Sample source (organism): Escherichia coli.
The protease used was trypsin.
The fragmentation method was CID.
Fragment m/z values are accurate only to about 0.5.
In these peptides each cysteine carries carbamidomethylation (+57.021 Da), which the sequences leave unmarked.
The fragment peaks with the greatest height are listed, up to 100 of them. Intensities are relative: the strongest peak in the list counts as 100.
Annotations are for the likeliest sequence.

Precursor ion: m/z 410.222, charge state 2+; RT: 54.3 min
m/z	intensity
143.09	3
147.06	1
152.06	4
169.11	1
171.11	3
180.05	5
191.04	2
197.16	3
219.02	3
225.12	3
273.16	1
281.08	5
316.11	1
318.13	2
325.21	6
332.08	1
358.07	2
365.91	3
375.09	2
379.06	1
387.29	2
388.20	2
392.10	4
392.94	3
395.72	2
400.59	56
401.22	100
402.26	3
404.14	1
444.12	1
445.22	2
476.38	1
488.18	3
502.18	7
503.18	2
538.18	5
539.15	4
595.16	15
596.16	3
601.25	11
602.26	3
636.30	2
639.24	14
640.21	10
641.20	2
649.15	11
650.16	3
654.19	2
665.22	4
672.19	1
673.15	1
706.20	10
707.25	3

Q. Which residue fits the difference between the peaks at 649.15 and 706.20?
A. A gap of 57.05 fits glycine (G), residue mass 57.02.

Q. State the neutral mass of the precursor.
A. Neutral mass = 2 × (m/z − 1.00728) = 818.429 Da.

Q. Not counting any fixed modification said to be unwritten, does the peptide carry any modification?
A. No, there is none to report.

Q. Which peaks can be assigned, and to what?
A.
502.18,y5
649.15,y6
325.21,y6(2+)
706.20,y7
171.11,b2
375.09,b4
143.09,a2
401.22,p-H2O(2+)
503.18,y5 isotope
650.16,y6 isotope
707.25,y7 isotope

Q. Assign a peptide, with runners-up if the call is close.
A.
#1 IGFGSPNK (0.99)

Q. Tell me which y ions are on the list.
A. y5, y6 and y7.